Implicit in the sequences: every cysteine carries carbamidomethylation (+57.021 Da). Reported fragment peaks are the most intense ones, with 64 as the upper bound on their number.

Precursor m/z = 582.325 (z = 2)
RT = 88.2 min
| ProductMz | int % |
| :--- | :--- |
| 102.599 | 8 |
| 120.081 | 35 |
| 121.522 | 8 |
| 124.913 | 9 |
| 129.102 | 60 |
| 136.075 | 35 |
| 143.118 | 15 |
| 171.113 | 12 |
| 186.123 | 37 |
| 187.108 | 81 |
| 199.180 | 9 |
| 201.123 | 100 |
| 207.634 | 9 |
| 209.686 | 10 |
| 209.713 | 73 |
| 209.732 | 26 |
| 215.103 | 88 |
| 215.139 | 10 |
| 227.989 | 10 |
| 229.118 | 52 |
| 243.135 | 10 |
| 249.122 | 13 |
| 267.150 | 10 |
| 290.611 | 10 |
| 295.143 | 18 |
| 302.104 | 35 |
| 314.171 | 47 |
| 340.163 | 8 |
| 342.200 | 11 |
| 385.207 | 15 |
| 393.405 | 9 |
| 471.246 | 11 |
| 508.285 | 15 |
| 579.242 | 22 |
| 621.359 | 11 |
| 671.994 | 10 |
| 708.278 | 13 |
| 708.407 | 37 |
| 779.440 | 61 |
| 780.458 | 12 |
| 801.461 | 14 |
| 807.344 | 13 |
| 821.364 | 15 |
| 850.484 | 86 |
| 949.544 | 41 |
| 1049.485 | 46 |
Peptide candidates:
1) DVVAASLGYLR | secure, 99%
Molecular formula: C52H86N14O16 | Calculated monoisotopic mass: 1162.6346 Da | Organism: Liquorilactobacillus hordei | Observed mass: 1162.635 Da
Fragment assignments:
b2	215.103
y8	850.484
a2	187.108
y7	779.440
b3	314.171
y9	949.544
y6	708.407
imm. Y	136.075
b4	385.207
y4	508.285

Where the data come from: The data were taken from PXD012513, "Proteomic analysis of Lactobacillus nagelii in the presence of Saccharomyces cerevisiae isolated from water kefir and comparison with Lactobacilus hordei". Experimental condition: organism: Liquorilactobacillus hordei; strain: TMW 1.1822; material: whole culture cells; treatment: none (single culture); time: 10 hour; medium: water kefir medium. Protease: trypsin. Fragmentation was carried out by HCD, with Q Exactive HF as the instrument.